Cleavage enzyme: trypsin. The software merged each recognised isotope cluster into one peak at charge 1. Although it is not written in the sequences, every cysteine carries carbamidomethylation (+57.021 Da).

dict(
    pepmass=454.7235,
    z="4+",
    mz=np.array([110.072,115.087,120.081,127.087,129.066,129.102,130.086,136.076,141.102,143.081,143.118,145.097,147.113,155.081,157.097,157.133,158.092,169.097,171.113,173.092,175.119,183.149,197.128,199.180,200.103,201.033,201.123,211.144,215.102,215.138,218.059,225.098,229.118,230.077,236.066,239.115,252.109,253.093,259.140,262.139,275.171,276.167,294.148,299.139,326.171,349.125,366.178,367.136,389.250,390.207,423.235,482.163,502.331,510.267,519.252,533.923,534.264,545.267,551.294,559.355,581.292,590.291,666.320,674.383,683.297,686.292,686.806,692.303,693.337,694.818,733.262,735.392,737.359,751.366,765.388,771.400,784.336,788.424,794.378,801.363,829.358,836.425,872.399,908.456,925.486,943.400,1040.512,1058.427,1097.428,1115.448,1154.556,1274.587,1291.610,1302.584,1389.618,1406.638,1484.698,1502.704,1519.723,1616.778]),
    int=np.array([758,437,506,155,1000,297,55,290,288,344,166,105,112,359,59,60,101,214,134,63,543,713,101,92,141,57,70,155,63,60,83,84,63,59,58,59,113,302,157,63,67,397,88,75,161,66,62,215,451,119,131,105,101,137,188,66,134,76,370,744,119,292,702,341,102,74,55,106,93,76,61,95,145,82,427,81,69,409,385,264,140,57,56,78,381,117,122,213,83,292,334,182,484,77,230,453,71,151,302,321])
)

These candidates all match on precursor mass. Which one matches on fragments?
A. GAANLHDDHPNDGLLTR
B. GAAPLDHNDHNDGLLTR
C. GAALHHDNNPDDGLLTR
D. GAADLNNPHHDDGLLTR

B, that is, GAAPLDHNDHNDGLLTR. Totals of matched b and y ions: 10 for A, 16 for B, 9 for C and 10 for D.

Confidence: 0.99
What each peak is: immonium H at 110.072, int. AA-28 at 115.087, b(2) at 129.066, int. AP-28 at 141.102, int. AA at 143.081, int. GL-28 at 143.118, y(1)-17 at 158.092, int. AP at 169.097, int. GL at 171.113, y(1) at 175.119, int. PL-28 at 183.149, int. LT-18 at 197.128, b(3) at 200.103, int. LD-28 at 201.123, int. PL at 211.144, int. LT at 215.138, int. DH-28 at 225.098, int. LD at 229.118, int. ND at 230.077, int. HN at 252.109, int. DH at 253.093, y(2)-17 at 259.140, y(2) at 276.167, int. PLD at 326.171, int. LDH at 366.178, int. DHN at 367.136, y(3) at 389.250, int. DHND at 482.163, y(4) at 502.331, y(5) at 559.355, y(6) at 674.383, int. PLDHND at 692.303, y(12)-18(2+) at 694.818, y(13)-18(2+) at 751.366, y(7)-17 at 771.400, y(7) at 788.424, y(8)-17 at 908.456, y(8) at 925.486, y(9) at 1040.512, y(10) at 1154.556, y(11)-17 at 1274.587, y(11) at 1291.610, y(12)-17 at 1389.618, y(12) at 1406.638, y(13)-17 at 1502.704, y(13) at 1519.723, y(14) at 1616.778